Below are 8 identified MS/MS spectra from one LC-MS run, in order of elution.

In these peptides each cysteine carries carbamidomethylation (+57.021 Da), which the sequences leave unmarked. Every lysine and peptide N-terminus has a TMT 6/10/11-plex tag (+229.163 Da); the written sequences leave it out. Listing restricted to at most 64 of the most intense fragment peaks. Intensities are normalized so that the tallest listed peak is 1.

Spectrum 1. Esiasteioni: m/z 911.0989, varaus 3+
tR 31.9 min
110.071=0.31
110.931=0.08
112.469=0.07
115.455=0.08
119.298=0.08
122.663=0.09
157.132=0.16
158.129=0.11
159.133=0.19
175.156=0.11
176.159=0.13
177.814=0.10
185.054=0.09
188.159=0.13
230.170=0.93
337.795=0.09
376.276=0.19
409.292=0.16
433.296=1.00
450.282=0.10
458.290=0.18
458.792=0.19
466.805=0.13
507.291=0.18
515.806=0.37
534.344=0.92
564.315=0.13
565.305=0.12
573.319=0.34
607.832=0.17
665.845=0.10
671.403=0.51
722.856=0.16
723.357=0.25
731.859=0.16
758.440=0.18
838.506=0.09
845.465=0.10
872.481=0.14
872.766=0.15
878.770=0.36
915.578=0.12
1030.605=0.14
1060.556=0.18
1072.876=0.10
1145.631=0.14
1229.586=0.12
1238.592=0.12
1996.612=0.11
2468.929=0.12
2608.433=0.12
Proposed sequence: GRKDDDS[Phospho]DDESQSSHTGK [0.99]
Annotated peaks: 110.07 [immonium H], 230.17 [whole tag], 376.28 [y1], 433.30 [y2], 458.29 [b4++], 458.79 [b4++ iso1], 507.29 [b5-NH3++], 515.81 [b5++], 534.34 [y3], 564.32 [b6-H2O++], 573.32 [b6++], 607.83 [b7-H3PO4++], 671.40 [y4], 722.86 [b9-H3PO4++], 723.36 [b9-H3PO4++ iso1], 758.44 [y5], 845.47 [y6], 915.58 [b4], 1030.61 [b5], 1060.56 [y8], 1145.63 [b6]

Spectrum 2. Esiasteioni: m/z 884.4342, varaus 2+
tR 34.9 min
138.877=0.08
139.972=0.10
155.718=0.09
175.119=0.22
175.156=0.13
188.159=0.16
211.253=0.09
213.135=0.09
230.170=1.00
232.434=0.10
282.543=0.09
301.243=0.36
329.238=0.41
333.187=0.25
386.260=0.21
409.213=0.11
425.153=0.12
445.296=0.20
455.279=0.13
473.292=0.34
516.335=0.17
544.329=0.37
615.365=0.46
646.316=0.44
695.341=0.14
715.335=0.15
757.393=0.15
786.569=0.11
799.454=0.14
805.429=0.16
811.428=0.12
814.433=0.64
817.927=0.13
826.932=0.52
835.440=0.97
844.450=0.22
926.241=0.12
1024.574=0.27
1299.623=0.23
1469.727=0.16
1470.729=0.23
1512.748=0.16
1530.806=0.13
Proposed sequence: VGSAAPSRS[Phospho]PSETGR [0.98]
Annotated peaks: 175.12 [y1], 230.17 [whole tag], 301.24 [a1], 329.24 [b1], 333.19 [y3], 386.26 [b2], 445.30 [a3], 455.28 [b3-H2O], 473.29 [b3], 516.34 [a4], 544.33 [b4], 615.37 [b5], 646.32 [y6], 715.34 [y7-H3PO4], 799.45 [b7], 835.44 [p-H3PO4++], 1024.57 [b9-H3PO4]

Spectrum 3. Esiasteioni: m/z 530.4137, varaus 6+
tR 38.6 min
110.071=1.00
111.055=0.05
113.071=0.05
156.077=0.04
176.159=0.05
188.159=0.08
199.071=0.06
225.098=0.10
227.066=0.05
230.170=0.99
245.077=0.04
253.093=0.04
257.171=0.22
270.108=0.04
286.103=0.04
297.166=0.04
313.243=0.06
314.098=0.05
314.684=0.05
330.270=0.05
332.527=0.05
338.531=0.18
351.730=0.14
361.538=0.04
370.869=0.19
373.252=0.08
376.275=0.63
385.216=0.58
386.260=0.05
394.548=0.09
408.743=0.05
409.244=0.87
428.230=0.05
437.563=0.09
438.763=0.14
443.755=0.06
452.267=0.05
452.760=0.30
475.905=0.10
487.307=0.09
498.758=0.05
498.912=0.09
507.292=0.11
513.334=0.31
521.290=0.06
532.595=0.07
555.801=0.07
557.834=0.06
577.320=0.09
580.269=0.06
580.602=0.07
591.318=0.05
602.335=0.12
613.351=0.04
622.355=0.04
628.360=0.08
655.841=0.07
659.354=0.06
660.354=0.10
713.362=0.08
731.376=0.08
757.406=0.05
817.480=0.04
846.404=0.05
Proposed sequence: KDDSHS[Phospho]AEDS[Phospho]EDEKEDHK [0.90] / KDDS[Phospho]HSAEDS[Phospho]EDEKEDHK [0.05]
The peaks do not settle the modification site.
Annotated peaks, assuming the first: 110.07 [immonium H], 225.10 [int. SH], 227.07 [int. ED-H2O], 230.17 [whole tag], 245.08 [int. ED], 253.09 [int. DH], 257.17 [y2++], 314.68 [y3++], 351.73 [b2++], 376.28 [y1], 409.24 [b3++], 443.76 [b4-H2O++], 452.76 [b4++], 487.31 [int. EK], 513.33 [y2], 521.29 [b5++], 555.80 [b6-H3PO4++], 557.83 [y5++], 591.32 [b7-H3PO4++], 602.34 [int. DEK], 613.35 [y6-H2O++], 622.36 [y6++], 628.36 [y3], 655.84 [b8-H3PO4++], 731.38 [int. EDEK], 757.41 [y4], 817.48 [b3]

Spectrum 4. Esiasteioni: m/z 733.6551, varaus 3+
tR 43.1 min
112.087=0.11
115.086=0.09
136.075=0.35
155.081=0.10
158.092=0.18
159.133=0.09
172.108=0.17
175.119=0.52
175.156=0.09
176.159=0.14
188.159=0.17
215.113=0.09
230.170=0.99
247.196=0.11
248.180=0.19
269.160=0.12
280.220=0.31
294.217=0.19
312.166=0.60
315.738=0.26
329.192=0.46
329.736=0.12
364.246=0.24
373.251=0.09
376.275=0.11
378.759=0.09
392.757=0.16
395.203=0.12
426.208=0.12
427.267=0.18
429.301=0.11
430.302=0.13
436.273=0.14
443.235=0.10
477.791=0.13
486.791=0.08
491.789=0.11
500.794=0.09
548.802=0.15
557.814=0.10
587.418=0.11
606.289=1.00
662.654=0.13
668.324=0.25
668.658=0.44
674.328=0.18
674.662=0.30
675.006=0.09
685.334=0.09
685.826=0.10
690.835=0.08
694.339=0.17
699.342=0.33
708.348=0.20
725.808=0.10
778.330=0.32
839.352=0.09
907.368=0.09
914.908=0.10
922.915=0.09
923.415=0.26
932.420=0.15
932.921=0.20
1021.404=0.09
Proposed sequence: KAS[Phospho]GSENEGDY[Phospho]NPGR [0.85] / KASGS[Phospho]ENEGDY[Phospho]NPGR [0.10]
The peaks do not settle the modification site.
Annotated peaks, assuming the first: 112.09 [immonium R-NH3], 136.08 [immonium Y], 158.09 [y1-NH3], 175.12 [y1], 215.11 [y2-NH3], 230.17 [whole tag], 294.22 [b1++], 312.17 [y3-NH3], 329.19 [y3], 329.74 [b2++], 364.25 [b3-H3PO4++], 392.76 [b4-H3PO4++], 426.21 [y4-NH3], 436.27 [b5-H3PO4++], 443.24 [y4], 500.79 [b6-H3PO4++], 557.81 [b7-H3PO4++], 690.84 [b9-H2O++]

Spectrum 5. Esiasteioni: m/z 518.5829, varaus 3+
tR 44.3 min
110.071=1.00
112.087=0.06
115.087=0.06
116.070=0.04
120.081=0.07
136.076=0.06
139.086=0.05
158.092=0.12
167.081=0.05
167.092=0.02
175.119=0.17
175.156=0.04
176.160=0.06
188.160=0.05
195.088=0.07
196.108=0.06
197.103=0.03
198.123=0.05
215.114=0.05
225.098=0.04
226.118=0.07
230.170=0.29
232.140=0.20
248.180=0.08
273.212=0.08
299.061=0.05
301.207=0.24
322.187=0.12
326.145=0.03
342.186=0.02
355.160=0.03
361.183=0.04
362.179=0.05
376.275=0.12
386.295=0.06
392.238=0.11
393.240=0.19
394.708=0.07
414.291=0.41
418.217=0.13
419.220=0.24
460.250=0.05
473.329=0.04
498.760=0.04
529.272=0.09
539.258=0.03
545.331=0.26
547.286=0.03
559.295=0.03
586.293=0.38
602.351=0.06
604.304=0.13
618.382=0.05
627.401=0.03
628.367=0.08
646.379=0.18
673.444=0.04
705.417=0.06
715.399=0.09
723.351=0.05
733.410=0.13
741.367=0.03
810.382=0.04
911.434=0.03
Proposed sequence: ALMTSHGS[Phospho]VEGR [0.99]
Annotated peaks: 110.07 [immonium H], 112.09 [immonium R-NH3], 158.09 [y1-NH3], 167.09 [int. HG-CO], 175.12 [y1], 195.09 [int. HG], 197.10 [int. SH-CO], 215.11 [y2-NH3], 225.10 [int. SH], 230.17 [whole tag], 232.14 [y2], 273.21 [a1], 301.21 [b1], 326.15 [int. TSH], 361.18 [y3], 362.18 [y7-H3PO4++], 386.30 [a2], 414.29 [b2], 460.25 [y4], 498.76 [b8-H3PO4++], 529.27 [y5-H3PO4], 545.33 [b3], 586.29 [y6-H3PO4], 618.38 [a4], 628.37 [b4-H2O], 646.38 [b4], 705.42 [a5], 715.40 [b5-H2O], 723.35 [y7-H3PO4], 733.41 [b5], 810.38 [y8-H3PO4], 911.43 [y9-H3PO4]

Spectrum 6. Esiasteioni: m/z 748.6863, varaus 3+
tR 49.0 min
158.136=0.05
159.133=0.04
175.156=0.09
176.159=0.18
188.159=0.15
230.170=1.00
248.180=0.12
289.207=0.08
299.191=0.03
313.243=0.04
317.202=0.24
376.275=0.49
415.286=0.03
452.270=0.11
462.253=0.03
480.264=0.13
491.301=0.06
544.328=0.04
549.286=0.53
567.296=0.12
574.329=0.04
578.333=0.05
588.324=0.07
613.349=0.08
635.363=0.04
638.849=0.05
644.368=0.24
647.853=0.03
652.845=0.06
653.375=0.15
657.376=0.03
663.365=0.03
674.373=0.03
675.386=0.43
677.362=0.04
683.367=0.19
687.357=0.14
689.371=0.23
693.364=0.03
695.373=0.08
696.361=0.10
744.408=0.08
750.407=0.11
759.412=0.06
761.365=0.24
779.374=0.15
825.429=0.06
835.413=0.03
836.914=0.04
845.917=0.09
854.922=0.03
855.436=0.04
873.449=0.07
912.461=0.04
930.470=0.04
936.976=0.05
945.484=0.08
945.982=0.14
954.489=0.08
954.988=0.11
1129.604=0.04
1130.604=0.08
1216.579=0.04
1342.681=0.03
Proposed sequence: SYS[Phospho]PDGKES[Phospho]PSDK [0.99]
Annotated peaks: 230.17 [whole tag], 289.21 [a1], 317.20 [b1], 376.28 [y1], 415.29 [int. GK], 452.27 [a2], 462.25 [b2-H2O], 480.26 [b2], 491.30 [y2], 544.33 [int. GKE], 549.29 [b3-H3PO4], 578.33 [y3], 588.32 [b7-H3PO4++], 644.37 [y8-H3PO4++], 652.85 [b8-H3PO4++], 657.38 [y4-H2O], 675.39 [y4], 744.41 [y5-H3PO4], 750.41 [y10-H3PO4++], 761.37 [b5-H3PO4], 873.45 [y6-H3PO4]

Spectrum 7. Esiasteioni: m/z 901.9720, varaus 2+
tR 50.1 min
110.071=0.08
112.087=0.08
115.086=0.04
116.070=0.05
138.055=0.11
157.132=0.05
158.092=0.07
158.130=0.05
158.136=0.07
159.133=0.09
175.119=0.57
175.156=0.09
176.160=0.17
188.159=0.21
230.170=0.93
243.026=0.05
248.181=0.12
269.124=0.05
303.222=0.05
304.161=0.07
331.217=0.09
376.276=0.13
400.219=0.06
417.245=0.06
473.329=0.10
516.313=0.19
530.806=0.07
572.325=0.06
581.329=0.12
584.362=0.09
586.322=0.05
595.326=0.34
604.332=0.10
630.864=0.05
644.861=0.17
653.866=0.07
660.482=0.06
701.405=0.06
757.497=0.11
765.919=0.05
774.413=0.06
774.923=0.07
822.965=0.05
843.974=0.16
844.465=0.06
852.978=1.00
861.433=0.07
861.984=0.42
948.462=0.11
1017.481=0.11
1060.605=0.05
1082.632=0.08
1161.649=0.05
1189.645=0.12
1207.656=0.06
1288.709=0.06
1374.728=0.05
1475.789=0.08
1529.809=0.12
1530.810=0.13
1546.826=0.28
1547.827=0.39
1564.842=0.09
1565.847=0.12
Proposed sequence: TKS[Phospho]SSEEVLER [0.95]
Annotated peaks: 112.09 [immonium R-NH3], 158.09 [y1-NH3], 175.12 [y1], 230.17 [whole tag], 303.22 [a1], 304.16 [y2], 331.22 [b1], 400.22 [y3-NH3], 417.25 [y3], 516.31 [y4], 530.81 [b6-H3PO4++], 595.33 [b7-H3PO4++], 644.86 [b8-H3PO4++], 660.48 [a2], 701.41 [b9-H3PO4++], 757.50 [b3-H3PO4], 765.92 [b10-H3PO4++], 852.98 [p-H3PO4++], 861.43 [y7], 948.46 [y8], 1017.48 [y9-H3PO4], 1060.61 [b6-H3PO4], 1189.65 [b7-H3PO4], 1288.71 [b8-H3PO4]

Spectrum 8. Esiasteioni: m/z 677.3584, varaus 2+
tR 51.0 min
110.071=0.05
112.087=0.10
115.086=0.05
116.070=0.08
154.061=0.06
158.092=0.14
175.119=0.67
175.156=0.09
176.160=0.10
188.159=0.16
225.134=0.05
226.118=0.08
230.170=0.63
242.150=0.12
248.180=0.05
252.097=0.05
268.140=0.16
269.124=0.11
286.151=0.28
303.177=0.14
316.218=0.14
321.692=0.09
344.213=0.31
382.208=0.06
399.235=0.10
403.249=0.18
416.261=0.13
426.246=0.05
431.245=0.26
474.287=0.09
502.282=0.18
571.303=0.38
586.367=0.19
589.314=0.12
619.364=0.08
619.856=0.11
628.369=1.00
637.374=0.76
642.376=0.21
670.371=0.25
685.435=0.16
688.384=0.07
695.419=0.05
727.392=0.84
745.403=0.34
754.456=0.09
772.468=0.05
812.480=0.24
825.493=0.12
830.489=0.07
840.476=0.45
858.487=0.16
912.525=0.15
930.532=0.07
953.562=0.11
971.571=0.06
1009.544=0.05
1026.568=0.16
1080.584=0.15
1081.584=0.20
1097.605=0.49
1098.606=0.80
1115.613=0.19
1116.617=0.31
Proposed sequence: NSAS[Phospho]VGIIQR [0.99]
Annotated peaks: 112.09 [immonium R-NH3], 158.09 [y1-NH3], 175.12 [y1], 230.17 [whole tag], 242.15 [int. IQ], 286.15 [y2-NH3], 303.18 [y2], 316.22 [a1], 344.21 [b1], 399.24 [y3-NH3], 403.25 [a2], 416.26 [y3], 431.25 [b2], 474.29 [a3], 502.28 [b3], 571.30 [b4-H3PO4], 586.37 [y5], 628.37 [p-H3PO4++], 670.37 [b5-H3PO4], 685.44 [y6], 727.39 [b6-H3PO4], 754.46 [y7-H3PO4], 825.49 [y8-H3PO4], 840.48 [b7-H3PO4], 912.53 [y9-H3PO4], 953.56 [b8-H3PO4]

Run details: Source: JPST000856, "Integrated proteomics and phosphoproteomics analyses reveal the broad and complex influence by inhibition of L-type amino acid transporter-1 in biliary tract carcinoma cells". Sample organism: Homo sapiens. Sample conditions: strain: KKU-213; material: biliary tract cancer cells; extract: IMAC phosphopeptide enrichment. Digestion of the proteins employed trypsin. Instrument used: Q Exactive.